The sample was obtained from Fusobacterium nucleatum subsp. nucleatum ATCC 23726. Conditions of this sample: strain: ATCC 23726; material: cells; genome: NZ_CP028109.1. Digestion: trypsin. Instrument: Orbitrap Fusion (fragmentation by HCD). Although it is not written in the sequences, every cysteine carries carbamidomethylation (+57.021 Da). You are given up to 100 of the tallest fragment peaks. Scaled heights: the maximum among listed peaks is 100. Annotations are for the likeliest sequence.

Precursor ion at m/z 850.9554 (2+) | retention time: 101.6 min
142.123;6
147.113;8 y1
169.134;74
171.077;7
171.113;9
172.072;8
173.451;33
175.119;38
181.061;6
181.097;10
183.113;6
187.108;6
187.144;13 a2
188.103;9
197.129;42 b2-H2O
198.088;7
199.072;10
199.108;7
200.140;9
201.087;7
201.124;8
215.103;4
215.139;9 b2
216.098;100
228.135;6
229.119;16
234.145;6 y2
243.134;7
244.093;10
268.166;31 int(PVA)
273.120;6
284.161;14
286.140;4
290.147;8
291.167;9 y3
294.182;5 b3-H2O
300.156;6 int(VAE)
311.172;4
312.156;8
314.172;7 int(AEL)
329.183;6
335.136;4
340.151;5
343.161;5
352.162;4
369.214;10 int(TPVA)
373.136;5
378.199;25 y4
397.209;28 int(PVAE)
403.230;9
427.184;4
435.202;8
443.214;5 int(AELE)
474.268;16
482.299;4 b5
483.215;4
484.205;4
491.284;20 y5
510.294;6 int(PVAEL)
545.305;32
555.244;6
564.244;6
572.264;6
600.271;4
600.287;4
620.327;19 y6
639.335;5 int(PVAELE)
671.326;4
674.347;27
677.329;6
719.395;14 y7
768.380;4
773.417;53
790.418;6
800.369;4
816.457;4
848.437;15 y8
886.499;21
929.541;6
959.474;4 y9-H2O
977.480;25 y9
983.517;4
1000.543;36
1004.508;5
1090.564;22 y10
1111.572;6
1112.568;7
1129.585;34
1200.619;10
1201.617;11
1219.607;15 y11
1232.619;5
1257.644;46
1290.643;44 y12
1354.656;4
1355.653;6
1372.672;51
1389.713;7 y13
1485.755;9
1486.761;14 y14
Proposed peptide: LTPVAELEEVELSGSK
Certainty: 99%
Mods: none
Molecular formula: C74H125N17O28
Precursor mass error: +4.8 ppm
Share of listed intensity explained: 31%
Cleavages seen: 14 of 15
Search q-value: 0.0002
Species: Fusobacterium nucleatum
Order taken from the database: L1-T2
Further peaks fit a co-eluting peptide: GNPTVEVDVILECGAK (2+), giving b2 at 172.072, y4 at 435.202, y5 at 564.244, y6 at 677.329, y7 at 790.418, y9 at 1004.508, y11 at 1232.619